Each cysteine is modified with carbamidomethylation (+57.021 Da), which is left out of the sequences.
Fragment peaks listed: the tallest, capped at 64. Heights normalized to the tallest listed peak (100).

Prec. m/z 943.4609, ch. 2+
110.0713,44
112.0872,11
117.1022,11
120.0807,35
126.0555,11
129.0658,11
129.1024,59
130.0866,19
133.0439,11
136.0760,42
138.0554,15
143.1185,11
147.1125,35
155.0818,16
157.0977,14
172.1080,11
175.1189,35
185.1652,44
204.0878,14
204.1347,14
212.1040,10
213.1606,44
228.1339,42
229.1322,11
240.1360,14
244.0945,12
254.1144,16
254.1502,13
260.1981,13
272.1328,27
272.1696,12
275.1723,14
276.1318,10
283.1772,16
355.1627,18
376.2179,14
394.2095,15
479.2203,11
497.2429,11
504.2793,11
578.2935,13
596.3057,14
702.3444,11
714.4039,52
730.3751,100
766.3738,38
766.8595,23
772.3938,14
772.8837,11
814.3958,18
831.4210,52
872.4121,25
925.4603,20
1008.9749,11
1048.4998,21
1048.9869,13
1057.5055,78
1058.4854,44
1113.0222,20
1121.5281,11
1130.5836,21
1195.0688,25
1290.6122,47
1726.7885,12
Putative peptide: VGEGPGVCWLTPEQTAGK
Probability correct: 99%
PTMs: only the fixed ones
Formula: C82H128N22O27S
Monoisotopic mass: 1884.9040 Da
Intensity explained: 37%
Bond coverage: 12 of 17
Protein match: Aminopeptidase B (RNPEP, G1TWU9)
Taxon: Oryctolagus cuniculus
Stretches of unproven order: V1-G2, E3-G4, P5-G6, W9-L10, P12-E13
Fragment matches:
110.0713,44 "?"
112.0872,11 "?"
117.1022,11 "?"
120.0807,35 "?"
126.0555,11 "?"
129.0658,11 "?"
129.1024,59 "a2"
130.0866,19 "y1-NH3"
133.0439,11 "imm(C(cam))"
136.0760,42 "?"
138.0554,15 "?"
143.1185,11 "?"
147.1125,35 "y1"
155.0818,16 "?"
157.0977,14 "b2"
172.1080,11 "?"
175.1189,35 "?"
185.1652,44 "?"
204.0878,14 "?"
204.1347,14 "y2"
212.1040,10 "int(GPG)"
213.1606,44 "?"
228.1339,42 "?"
229.1322,11 "?"
240.1360,14 "?"
244.0945,12 "int(GEG)"
254.1144,16 "?"
254.1502,13 "int(PGV)"
260.1981,13 "?"
272.1328,27 "?"
272.1696,12 "?"
275.1723,14 "y3"
276.1318,10 "?"
283.1772,16 "?"
355.1627,18 "int(PEQ)"
376.2179,14 "y4"
394.2095,15 "?"
479.2203,11 "b6-H2O"
497.2429,11 "b6"
504.2793,11 "y5"
578.2935,13 "b7-H2O"
596.3057,14 "b7"
702.3444,11 "?"
714.4039,52 "?"
730.3751,100 "y7"
766.3738,38 "?"
766.8595,23 "?"
772.3938,14 "y14++"
772.8837,11 "?"
814.3958,18 "y8-NH3"
831.4210,52 "y8"
872.4121,25 "?"
925.4603,20 "?"
1008.9749,11 "?"
1048.4998,21 "?"
1048.9869,13 "?"
1057.5055,78 "?"
1058.4854,44 "?"
1113.0222,20 "?"
1121.5281,11 "?"
1130.5836,21 "y10"
1195.0688,25 "?"
1290.6122,47 "y11"
1726.7885,12 "?"

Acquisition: Sample: Oryctolagus cuniculus. The peptides result from digestion with trypsin. Mass spectrometer: Orbitrap Exploris 240.